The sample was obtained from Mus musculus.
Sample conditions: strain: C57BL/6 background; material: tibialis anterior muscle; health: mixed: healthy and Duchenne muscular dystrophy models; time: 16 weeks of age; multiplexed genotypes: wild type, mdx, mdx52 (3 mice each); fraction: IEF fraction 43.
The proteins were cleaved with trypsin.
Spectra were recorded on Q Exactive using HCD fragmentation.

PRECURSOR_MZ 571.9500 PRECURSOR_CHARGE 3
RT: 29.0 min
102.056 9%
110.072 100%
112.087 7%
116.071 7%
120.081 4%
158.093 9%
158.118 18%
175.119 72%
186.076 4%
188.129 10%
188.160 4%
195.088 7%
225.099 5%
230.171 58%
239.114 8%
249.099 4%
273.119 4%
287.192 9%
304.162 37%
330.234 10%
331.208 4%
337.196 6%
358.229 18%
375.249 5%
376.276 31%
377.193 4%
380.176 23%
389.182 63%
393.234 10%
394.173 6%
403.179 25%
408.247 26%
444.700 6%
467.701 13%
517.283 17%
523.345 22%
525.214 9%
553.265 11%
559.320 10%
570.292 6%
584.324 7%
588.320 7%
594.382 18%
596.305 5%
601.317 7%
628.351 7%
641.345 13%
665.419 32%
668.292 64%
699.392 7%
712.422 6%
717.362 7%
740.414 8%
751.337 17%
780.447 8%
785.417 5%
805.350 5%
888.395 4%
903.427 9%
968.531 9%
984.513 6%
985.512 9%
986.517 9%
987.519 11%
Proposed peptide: [TMT6plex]-YC[Carbamidomethyl]DHEN[Deamidated]AAFK[TMT6plex]
Probability correct: 99%
Alternative assignments: none in contention
Modifications: a TMT 6/10/11-plex tag on the N-terminus, carbamidomethylation on C2, deamidation on N6 and a TMT 6/10/11-plex tag on K10; Calculated monoisotopic mass: 1712.8234 Da; Cleavages seen: 9 of 9
Labelled peaks:
102.056 9% <E immonium>
110.072 100% <H immonium>
112.087 7% <?>
116.071 7% <?>
120.081 4% <F immonium>
158.093 9% <?>
158.118 18% <?>
175.119 72% <?>
186.076 4% <?>
188.129 10% <?>
188.160 4% <?>
195.088 7% <?>
225.099 5% <?>
230.171 58% <cleaved tag>
239.114 8% <?>
249.099 4% <?>
273.119 4% <?>
287.192 9% <?>
304.162 37% <?>
330.234 10% <?>
331.208 4% <?>
337.196 6% <?>
358.229 18% <?>
375.249 5% <?>
376.276 31% <y1>
377.193 4% <?>
380.176 23% <?>
389.182 63% <?>
393.234 10% <b1>
394.173 6% <b4-H2O 2+>
403.179 25% <b4 2+>
408.247 26% <?>
444.700 6% <?>
467.701 13% <b5 2+>
517.283 17% <?>
523.345 22% <y2>
525.214 9% <b6 2+>
553.265 11% <b2>
559.320 10% <?>
570.292 6% <?>
584.324 7% <?>
588.320 7% <?>
594.382 18% <y3>
596.305 5% <?>
601.317 7% <?>
628.351 7% <?>
641.345 13% <?>
665.419 32% <y4>
668.292 64% <b3>
699.392 7% <?>
712.422 6% <?>
717.362 7% <?>
740.414 8% <?>
751.337 17% <?>
780.447 8% <y5>
785.417 5% <?>
805.350 5% <b4>
888.395 4% <?>
903.427 9% <?>
968.531 9% <?>
984.513 6% <?>
985.512 9% <?>
986.517 9% <?>
987.519 11% <?>